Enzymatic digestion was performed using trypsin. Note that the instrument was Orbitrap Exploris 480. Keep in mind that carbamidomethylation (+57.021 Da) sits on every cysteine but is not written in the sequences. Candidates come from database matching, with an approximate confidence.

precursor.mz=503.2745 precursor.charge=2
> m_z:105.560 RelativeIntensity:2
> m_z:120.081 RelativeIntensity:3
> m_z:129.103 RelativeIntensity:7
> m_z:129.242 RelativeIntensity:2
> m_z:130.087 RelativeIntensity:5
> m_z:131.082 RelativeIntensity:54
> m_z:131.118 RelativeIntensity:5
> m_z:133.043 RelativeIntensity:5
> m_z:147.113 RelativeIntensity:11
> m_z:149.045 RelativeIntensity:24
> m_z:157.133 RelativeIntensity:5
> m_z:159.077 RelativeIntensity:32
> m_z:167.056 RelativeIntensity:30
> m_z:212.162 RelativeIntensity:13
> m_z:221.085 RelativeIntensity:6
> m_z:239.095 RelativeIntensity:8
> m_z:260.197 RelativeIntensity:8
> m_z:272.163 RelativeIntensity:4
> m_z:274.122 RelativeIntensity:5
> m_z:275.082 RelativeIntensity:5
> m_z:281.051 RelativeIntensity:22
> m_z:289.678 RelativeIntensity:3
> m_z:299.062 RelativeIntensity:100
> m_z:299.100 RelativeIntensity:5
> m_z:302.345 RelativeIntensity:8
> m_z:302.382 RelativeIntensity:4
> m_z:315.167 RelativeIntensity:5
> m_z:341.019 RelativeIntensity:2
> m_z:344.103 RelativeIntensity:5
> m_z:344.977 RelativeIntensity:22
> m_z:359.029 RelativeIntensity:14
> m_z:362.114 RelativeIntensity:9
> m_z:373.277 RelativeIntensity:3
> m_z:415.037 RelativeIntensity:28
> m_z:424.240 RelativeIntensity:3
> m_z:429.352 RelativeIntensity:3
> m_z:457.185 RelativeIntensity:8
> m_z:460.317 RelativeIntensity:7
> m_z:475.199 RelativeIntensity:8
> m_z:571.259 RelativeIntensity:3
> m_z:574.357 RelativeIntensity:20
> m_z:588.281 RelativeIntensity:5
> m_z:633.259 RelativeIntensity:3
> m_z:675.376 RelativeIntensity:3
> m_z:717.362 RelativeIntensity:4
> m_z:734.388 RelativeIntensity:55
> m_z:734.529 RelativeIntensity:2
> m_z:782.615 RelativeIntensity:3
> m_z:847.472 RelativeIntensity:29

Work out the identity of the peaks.
147.113 is y1, 260.197 is y2, 373.277 is y3, 460.317 is y4, 574.357 is y5, 734.388 is y6, 847.472 is y7, 424.240 is y7^2, 159.077 is b2, 272.163 is b3, 129.103 is y1-18, 130.087 is y1-17, 717.362 is y6-17, 131.082 is a2, 315.167 is NSL internal, 344.103 is CNS-18 internal, 362.114 is CNS internal, 475.199 is LCNS internal, 133.043 is imm. C(cam)

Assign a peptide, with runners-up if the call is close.
SALCNSLLK (prob. 99%)